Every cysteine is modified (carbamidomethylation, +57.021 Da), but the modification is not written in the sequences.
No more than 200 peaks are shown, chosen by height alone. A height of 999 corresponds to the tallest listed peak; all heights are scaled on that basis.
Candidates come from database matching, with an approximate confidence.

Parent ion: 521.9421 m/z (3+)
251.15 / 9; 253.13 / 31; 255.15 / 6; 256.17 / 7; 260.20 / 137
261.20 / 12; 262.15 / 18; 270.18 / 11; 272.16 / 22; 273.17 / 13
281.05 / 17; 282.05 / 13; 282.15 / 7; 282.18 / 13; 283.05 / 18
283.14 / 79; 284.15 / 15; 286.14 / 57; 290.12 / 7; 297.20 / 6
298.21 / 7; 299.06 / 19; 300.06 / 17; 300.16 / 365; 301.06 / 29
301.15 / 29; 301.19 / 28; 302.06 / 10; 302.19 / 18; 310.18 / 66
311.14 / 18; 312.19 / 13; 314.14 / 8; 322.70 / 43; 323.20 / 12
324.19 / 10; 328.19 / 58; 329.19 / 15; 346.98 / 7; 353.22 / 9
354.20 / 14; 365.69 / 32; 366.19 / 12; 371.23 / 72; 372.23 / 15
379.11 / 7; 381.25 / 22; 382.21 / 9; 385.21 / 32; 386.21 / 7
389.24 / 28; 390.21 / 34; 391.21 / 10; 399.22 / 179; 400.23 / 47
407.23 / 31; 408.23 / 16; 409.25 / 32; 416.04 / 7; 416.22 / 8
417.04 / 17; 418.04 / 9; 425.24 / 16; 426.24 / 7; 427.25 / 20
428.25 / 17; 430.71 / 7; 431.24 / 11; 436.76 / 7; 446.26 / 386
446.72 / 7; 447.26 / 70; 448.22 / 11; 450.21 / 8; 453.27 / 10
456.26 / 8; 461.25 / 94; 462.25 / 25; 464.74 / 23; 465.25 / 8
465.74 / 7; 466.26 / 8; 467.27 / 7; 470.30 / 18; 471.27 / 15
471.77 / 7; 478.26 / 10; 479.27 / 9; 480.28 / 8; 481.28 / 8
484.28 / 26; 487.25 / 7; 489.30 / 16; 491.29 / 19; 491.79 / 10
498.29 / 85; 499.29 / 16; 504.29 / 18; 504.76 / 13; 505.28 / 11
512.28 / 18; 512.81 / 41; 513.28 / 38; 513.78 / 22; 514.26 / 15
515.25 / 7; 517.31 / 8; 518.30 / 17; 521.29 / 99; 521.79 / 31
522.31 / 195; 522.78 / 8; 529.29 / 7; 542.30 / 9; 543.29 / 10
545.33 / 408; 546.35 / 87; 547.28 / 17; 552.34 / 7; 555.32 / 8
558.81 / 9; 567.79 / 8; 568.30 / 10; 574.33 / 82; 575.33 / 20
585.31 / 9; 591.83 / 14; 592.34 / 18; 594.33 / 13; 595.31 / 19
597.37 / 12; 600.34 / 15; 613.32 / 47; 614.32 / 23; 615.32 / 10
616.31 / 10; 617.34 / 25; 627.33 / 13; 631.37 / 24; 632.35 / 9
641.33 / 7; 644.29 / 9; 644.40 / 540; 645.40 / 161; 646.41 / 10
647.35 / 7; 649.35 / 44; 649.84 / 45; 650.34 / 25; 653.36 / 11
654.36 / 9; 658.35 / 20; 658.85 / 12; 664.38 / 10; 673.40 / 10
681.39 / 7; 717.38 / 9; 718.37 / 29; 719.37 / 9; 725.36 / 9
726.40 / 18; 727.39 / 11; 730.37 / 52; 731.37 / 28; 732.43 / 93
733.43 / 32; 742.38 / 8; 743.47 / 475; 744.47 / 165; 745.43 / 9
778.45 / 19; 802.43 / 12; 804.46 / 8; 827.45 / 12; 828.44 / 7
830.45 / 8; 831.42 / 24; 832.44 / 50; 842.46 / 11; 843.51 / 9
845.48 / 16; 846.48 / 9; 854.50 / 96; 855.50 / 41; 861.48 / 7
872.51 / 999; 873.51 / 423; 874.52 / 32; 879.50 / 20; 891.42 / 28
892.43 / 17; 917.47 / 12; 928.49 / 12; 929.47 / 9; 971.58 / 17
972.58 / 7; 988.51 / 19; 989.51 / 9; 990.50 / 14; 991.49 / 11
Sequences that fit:
- TFQAKADEVLAQSR (prob. 90%)
Mods: none
Error: -0.5 ppm
Intensity explained: 7%
Bond coverage: 10 of 13
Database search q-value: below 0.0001
Protein match: diguanylate cyclase (HNV28_36875, A0A7Y4IR32)
Protein's organism: Myxococcus xanthus
Neutral mass: 1562.804 Da
Order taken from the database: T1-F2, Q3-A4, S13-R14
Fragment ions: 262.15 (y2) | 390.21 (y3) | 461.25 (y4) | 574.33 (y5) | 673.40 (y6) | 802.43 (y7) | 917.47 (y8) | 988.51 (y9) | 558.81 (y10++) | 658.35 (y12++) | 448.22 (b4) | 647.35 (b6) | 891.42 (b8) | 990.50 (b9) | 585.31 (y11-H2O++) | 649.35 (y12-H2O++) | 649.84 (y12-NH3++) | 543.29 (b10-H2O++) | 391.21 (y3 isotope) | 462.25 (y4 isotope) | 575.33 (y5 isotope) | 658.85 (y12++ isotope) | 892.43 (b8 isotope) | 989.51 (y9 isotope)
Probable co-eluting peptide: AVEVVVGELK, charge 2, m/z 521.81; its peaks: 260.20 (y2) | 300.16 (b3) | 389.24 (y3) | 399.22 (b4) | 446.26 (y4) | 498.29 (b5) | 545.33 (y5) | 644.40 (y6) | 743.47 (y7) | 872.51 (y8) | 971.58 (y9)

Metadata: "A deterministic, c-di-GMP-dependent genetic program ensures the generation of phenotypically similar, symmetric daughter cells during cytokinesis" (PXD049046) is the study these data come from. The sample was sourced from Myxococcus xanthus. The digesting enzyme was trypsin. Run on Orbitrap Exploris 480, fragmented with HCD.